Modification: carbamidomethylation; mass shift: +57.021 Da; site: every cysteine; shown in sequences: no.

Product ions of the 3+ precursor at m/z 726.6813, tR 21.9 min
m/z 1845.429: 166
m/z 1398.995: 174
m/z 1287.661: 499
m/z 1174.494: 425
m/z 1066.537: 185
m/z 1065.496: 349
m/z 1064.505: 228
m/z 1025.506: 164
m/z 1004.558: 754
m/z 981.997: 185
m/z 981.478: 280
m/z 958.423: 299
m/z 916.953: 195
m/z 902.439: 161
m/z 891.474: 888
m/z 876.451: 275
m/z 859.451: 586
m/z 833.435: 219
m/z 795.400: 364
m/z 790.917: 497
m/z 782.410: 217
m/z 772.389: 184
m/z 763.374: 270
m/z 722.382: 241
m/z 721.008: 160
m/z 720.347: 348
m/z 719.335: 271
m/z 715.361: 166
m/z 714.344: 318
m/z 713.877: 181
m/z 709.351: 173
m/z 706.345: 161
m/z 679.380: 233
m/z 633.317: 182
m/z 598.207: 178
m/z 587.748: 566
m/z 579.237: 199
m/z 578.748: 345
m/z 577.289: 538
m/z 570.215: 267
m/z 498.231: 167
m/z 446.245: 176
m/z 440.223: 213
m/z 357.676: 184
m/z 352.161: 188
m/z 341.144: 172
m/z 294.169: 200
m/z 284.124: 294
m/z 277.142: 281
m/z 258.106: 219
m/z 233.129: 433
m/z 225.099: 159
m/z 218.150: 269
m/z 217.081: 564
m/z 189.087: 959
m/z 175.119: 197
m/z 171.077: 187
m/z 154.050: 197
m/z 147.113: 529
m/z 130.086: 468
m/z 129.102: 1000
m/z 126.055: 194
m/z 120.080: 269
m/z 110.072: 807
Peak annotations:
147.113	y1 +K
218.150	y2 +A
679.380	y6
891.474	y8 +PD
446.245	y8^2
1004.558	y9 +I
1287.661	y12 +PAD
722.382	y13^2 +R
790.917	y14^2 +H
859.451	y15^2 +H
916.953	y16^2 +D
981.478	y17^2 +E
217.081	b2 +SE
598.207	b5 +EDH
1174.494	b10
587.748	b10^2
129.102	y1-H2O
130.086	y1-NH3
713.877	y13-NH3^2
782.410	y14-NH3^2
578.748	b10-H2O^2
579.237	b10-NH3^2
189.087	a2
570.215	a5
721.008	parent-NH3^3
284.124	internal PAD
294.169	internal HR
440.223	internal RPAD
110.072	immonium H
120.080	immonium F
Best candidate: SEEDHHRPADIPDRFSAAK, probability 99%
Modifications: none | Elemental formula: C92H140N30O32 | Precursor error: -1.3 ppm | Share of listed intensity explained: 61% | Bond coverage: 11 of 18 | Residues whose order the peaks leave open: S1-E2, P8-D10, P12-D13, R14-A17

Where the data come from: Recorded for this sample: run type: standard. Ions fragmented via HCD. Origin: chemical peptide synthesis.